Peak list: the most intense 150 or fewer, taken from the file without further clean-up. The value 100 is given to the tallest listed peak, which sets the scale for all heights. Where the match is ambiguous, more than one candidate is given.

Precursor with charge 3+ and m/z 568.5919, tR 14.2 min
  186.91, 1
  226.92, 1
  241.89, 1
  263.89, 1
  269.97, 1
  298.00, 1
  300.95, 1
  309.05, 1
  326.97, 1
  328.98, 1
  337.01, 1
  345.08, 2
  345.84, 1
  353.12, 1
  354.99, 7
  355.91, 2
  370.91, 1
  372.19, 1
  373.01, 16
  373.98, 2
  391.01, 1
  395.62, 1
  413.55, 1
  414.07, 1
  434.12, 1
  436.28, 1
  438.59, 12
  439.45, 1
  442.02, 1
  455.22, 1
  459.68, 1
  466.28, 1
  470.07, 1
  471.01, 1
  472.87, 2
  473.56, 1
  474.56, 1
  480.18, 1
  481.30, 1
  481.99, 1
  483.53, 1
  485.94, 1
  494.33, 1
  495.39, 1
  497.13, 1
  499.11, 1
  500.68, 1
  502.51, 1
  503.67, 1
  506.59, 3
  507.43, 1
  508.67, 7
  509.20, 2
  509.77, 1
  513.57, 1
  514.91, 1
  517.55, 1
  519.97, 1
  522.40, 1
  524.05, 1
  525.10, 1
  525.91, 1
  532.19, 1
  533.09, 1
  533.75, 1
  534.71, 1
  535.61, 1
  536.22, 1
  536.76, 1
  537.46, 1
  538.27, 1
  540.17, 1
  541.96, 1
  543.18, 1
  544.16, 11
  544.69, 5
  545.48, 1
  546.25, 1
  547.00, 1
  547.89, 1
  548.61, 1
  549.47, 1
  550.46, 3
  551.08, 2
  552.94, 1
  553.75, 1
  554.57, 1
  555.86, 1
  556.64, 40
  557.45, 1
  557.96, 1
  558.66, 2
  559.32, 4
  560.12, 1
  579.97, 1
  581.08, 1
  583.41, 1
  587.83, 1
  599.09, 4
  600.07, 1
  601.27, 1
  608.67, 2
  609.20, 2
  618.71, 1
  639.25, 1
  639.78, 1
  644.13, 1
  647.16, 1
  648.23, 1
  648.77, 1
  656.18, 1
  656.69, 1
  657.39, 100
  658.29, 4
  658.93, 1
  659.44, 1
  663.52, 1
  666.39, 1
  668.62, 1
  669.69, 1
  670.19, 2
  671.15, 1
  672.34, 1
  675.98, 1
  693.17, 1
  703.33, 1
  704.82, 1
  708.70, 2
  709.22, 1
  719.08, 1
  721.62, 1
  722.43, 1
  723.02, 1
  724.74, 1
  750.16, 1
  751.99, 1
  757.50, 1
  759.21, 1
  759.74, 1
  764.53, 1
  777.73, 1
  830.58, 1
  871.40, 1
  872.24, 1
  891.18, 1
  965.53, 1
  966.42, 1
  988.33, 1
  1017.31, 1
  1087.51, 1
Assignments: 373.01 -> b4-H2O, 373.98 -> b4-H2O isotope, 438.59 -> y12³⁺, 506.59 -> y14³⁺, 508.67 -> y9²⁺, 544.16 -> y10²⁺, 556.64 -> b11-H2O²⁺, 599.09 -> b6-H2O, 600.07 -> b6-H2O isotope, 657.39 -> y12²⁺
Sequence: EGTCPEAPTDECKPVK (confidence 90%)
Mods: none | Theoretical neutral mass: 1702.7542 Da | Observed mass: 1702.754 Da | Order not shown by the fragments: E1-G2, T3-C4, P5-E6, P8-K16

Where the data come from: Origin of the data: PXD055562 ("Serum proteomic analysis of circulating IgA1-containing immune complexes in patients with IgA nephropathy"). Organism: Homo sapiens. The study asks which serum proteins travel with IgA1 in circulating immune complexes in IgA nephropathy. Serum IgA1 from patients and healthy controls was purified and separated by size exclusion chromatography into three molecular forms: immune complexes, polymeric IgA1 and monomeric IgA1. Each form was proteolytically digested and its proteome profiled by LC-MS. The sample: material: blood serum; extract: polymeric IgA1 fraction. Proteins were proteolysed with trypsin. Measured on LTQ Orbitrap Velos. Fragment m/z values are accurate only to about 0.5.